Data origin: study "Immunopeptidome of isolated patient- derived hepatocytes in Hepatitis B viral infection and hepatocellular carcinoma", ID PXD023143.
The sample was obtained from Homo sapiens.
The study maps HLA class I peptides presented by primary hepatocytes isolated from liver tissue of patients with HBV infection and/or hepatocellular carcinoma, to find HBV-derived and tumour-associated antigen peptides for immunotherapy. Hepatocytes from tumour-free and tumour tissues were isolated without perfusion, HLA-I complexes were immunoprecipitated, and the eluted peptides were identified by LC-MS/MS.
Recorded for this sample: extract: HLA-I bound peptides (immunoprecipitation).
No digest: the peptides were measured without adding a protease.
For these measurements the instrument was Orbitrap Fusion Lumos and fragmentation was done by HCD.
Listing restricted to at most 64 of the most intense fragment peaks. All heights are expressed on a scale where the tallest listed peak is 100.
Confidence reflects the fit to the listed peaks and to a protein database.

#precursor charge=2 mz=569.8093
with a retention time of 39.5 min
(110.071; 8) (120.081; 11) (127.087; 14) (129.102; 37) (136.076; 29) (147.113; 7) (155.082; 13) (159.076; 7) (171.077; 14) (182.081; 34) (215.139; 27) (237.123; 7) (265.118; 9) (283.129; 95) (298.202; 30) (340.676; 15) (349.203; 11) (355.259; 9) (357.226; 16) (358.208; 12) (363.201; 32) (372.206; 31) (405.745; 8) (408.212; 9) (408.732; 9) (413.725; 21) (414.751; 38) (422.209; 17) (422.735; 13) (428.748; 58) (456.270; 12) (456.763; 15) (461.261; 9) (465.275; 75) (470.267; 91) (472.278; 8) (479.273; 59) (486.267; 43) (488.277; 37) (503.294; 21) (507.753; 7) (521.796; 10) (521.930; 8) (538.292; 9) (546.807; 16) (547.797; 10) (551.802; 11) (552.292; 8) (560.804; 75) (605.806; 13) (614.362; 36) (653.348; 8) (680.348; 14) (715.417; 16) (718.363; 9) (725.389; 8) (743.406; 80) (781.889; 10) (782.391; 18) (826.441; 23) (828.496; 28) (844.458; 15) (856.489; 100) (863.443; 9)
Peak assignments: y(1) +Y (182.081), y(2) +T (283.129), y(5) +KEL (653.348), y(6) +E (782.391), b(3) +RTV (357.226), b(4) +E (486.267), b(5) +K (614.362), b(6) +E (743.406), b(6)++ (372.206), b(7) +L (856.489), b(7)++ (428.748), b(8)++ +T (479.273), y(2)-H2O (265.118), y(7)-H2O (863.443), b(6)-H2O (725.389), b(6)-H2O++ (363.201), b(8)-H2O++ (470.267), a(7) (828.496), parent-H2O++ (560.804), internal LT (215.139), internal KELT (472.278), immonium Y (136.076)
Ranked matches: {"RTVEKELTY": 0.99}
PTMs: none
Precursor mass error: +0.9 ppm
Explained intensity: 57%
Protein: Serpin B6 (SERPINB6, P35237)
Position in protein: 242-250
Measured neutral mass: 1137.604 Da